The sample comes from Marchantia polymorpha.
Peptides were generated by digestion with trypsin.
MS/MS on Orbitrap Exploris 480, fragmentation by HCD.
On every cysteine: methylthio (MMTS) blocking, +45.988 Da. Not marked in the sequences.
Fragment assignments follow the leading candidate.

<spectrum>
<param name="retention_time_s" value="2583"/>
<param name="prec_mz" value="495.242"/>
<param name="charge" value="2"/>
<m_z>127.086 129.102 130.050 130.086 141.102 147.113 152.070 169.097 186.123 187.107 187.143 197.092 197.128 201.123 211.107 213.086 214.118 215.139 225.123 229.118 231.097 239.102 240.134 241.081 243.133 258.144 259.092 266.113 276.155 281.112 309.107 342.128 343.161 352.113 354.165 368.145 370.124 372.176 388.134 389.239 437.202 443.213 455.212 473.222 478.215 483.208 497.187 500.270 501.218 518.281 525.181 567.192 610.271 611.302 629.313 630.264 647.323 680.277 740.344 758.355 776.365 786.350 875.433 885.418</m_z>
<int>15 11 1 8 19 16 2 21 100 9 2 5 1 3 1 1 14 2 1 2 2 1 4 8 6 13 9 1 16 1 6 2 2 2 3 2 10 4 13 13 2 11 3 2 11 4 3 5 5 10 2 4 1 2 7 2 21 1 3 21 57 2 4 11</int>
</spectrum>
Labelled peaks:
147.113 y1
276.155 y2
389.239 y3
518.281 y4
647.323 y5
776.365 y6
875.433 y7
214.118 b2
343.161 b3
129.102 y1-H2O
130.086 y1-NH3
258.144 y2-H2O
500.270 y4-H2O
629.313 y5-H2O
758.355 y6-H2O
197.092 b2-NH3
186.123 a2
201.123 internal VE-CO
211.107 internal VE-H2O
215.139 internal EL-CO
225.123 internal EL-H2O
229.118 internal VE
231.097 internal EE-CO
241.081 internal EE-H2O
243.133 internal EL
259.092 internal EE
354.165 internal EEL-H2O
370.124 internal EEE-H2O
372.176 internal EEL
388.134 internal EEE
501.218 internal EEEL
Potential peptides:
1. NVEEELEK (almost certain, 99%)
Mods: none; Elemental formula: C41H68N10O18; Matched intensity: 72%; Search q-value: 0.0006; Protein's organism: Marchantia polymorpha; Observed mass: 988.469 Da; Residues whose order the peaks leave open: none